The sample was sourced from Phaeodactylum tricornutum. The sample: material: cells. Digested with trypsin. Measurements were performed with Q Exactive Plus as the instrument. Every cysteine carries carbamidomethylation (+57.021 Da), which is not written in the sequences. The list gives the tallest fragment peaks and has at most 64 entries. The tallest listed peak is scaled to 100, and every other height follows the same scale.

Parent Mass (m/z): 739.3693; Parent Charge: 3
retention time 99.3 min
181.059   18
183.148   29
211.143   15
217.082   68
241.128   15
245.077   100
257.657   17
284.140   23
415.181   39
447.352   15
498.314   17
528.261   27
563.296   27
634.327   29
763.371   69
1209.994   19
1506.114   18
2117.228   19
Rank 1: DEVPILDLMENAIEAGPAYR
Probability correct: 0.60
Other candidates: something unlisted [0.40]
Neutral mass: 2215.086 Da
Assignments: {"183.15": "int. PI-CO", "211.14": "int. PI", "217.08": "a2", "245.08": "b2", "563.30": "y5", "634.33": "y6", "763.37": "y7"}